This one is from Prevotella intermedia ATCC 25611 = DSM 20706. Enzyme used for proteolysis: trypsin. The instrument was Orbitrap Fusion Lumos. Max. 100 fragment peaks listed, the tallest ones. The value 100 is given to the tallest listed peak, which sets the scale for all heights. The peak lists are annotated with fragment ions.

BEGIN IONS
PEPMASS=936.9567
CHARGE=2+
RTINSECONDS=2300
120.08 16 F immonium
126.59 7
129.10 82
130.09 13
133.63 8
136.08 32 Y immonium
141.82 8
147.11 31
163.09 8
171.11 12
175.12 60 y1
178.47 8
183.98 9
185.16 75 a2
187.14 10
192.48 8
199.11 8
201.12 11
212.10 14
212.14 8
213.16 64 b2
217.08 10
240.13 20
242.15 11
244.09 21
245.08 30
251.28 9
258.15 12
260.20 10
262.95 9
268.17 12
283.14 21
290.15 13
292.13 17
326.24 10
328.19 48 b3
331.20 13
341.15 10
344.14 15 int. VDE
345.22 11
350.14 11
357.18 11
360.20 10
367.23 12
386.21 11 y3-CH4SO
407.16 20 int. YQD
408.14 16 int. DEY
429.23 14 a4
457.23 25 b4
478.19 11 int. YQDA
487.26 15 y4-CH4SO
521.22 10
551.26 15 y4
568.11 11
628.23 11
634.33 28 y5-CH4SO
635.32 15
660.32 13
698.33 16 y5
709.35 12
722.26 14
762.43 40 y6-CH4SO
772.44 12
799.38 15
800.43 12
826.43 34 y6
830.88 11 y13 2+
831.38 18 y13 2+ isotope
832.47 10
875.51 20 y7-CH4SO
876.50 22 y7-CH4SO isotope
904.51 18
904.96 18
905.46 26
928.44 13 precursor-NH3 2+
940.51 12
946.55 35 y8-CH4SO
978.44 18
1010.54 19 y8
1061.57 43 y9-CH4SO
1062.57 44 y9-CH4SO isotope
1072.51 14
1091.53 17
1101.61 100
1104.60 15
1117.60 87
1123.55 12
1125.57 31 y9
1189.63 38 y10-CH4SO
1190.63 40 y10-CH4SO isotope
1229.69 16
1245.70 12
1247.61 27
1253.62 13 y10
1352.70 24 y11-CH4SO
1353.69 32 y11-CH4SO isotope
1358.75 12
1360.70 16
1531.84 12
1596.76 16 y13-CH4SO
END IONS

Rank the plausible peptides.
LVDEYQDAIKFTM[Oxidation]QR (99%)

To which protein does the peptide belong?
Peptidylprolyl isomerase (CUC04_10135, A0A2G9ID54), residues 61 to 75 (shared; other genes: 12).

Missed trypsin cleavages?
1 missed, following K10.

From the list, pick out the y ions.
y1, y4, y5, y6, y8, y9, y10 and y13.

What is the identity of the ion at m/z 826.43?
Ion y6 is the peak at m/z 826.43: the last 6 residues (KFTMQR), charge 1+.